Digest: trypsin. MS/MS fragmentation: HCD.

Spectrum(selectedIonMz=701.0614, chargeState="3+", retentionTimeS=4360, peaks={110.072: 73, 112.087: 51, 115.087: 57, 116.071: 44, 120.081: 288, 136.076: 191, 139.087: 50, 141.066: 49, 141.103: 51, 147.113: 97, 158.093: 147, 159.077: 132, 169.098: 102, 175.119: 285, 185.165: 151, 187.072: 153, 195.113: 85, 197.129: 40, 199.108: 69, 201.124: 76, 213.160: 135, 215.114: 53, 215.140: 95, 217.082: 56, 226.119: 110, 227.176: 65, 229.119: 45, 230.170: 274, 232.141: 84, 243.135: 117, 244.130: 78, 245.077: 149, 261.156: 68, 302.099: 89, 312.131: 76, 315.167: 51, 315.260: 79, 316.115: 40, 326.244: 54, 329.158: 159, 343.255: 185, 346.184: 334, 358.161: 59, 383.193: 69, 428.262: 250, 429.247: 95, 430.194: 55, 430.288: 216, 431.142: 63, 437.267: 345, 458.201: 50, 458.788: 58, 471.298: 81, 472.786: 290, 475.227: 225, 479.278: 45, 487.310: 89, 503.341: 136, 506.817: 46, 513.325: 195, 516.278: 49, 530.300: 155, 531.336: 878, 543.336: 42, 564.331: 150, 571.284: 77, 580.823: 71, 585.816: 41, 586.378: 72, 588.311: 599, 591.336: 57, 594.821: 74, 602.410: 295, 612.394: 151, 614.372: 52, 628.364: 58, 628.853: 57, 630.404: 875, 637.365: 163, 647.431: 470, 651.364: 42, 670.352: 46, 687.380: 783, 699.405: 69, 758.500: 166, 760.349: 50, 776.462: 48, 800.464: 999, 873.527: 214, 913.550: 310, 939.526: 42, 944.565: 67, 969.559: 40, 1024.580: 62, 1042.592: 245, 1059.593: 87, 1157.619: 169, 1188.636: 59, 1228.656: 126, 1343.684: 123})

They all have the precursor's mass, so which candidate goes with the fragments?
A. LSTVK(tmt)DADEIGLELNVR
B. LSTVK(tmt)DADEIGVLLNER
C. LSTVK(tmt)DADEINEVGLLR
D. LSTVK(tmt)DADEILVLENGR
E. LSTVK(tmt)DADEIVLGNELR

D
The counts of b and y ions that match are 18 for A, 18 for B, 18 for C, 23 for D and 19 for E.

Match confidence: very high, 99%
Explained peaks: 800.464 = y7, 687.380 = y6, 588.311 = y5, 437.267 = b6++, 346.184 = y3, 913.550 = y8, 472.786 = b7++, 175.119 = y1, 230.170 = tag ion, 428.262 = b6-H2O++, 1042.592 = y9, 475.227 = y4, 873.527 = b6, 1157.619 = y10, 758.500 = b5, 329.158 = y3-NH3, 530.300 = b8++, 187.072 = int DA, 185.165 = int LV-CO, 245.077 = int DE, 158.093 = y1-NH3, 213.160 = int LV, 159.077 = int DA-CO, 1228.656 = y11, 1343.684 = y12, 243.135 = int EI, 215.140 = int EI-CO, 302.099 = int DAD, 1059.593 = b8, 232.141 = y2, 571.284 = y5-NH3, 201.124 = b2, 594.821 = b9++, 944.565 = b7, 227.176 = int IL, 431.142 = int DADE, 1024.580 = y9-H2O, 1188.636 = b9, 358.161 = int DEI, 217.082 = int DE-CO, 326.244 = int ILV, 215.114 = y2-NH3, 112.087 = R-NH3 immonium, 458.201 = y4-NH3, 670.352 = y6-NH3, 651.364 = b10++, 585.816 = b9-H2O++, 316.115 = int ADE